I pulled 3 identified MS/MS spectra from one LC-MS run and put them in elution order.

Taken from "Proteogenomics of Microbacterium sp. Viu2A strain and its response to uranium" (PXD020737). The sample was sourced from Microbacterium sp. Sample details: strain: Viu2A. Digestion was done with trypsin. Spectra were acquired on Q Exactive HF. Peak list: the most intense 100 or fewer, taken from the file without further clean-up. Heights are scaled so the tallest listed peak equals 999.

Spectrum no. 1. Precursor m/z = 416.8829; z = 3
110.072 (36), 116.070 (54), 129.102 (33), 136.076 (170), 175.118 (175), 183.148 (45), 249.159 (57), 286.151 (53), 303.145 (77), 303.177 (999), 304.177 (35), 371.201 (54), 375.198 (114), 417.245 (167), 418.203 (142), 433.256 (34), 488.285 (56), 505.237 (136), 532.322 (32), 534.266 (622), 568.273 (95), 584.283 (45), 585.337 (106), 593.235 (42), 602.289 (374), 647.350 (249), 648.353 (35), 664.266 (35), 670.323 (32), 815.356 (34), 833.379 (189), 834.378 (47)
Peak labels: 175.118 (y1 +R), 303.177 (y2 +Q), 505.237 (y4 +SD), 602.289 (y5 +P), 568.273 (y9++), 433.256 (b3 +IYR), 532.322 (b4 +V), 647.350 (b5 +D), 286.151 (y2-NH3), 584.283 (y5-H2O), 249.159 (a2), 371.201 (internal RVD), 534.266 (internal YRVD), 136.076 (imm(Y)), 648.353 (b5 iso1)
Proposed peptide: IYRVDPSDQR (99%)
Bond coverage: 7 of 9; Neutral mass: 1247.627 Da
Likely also present: GHEGPDAPLEAR, charge 3, m/z 416.87; its peaks: 375.198 (y3), 488.285 (y4), 585.337 (y5), 664.266 (b7)

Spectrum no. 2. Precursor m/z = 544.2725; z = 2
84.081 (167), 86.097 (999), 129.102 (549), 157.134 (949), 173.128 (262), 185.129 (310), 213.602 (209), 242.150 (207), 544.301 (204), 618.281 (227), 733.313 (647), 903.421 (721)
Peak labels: 618.281 (y6), 733.313 (y7 +D), 903.421 (y9 +GL), 185.129 (b2 +AL), 242.150 (b3 +G), 157.134 (a2), 86.097 (imm(L/I))
Proposed peptide: ALGLDADEGAR (90%)
Bond coverage: 4 of 10; Neutral mass: 1086.530 Da

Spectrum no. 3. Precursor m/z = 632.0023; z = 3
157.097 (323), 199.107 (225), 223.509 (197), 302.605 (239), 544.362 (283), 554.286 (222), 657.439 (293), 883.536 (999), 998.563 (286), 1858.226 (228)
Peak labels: 544.362 (y4), 657.439 (y5 +L), 883.536 (y7 +PE), 998.563 (y8 +D), 157.097 (a2), 554.286 (internal PLDLD)
Proposed peptide: SPADSPLDLDPELLQKR (90%)
Bond coverage: 4 of 16; Neutral mass: 1892.985 Da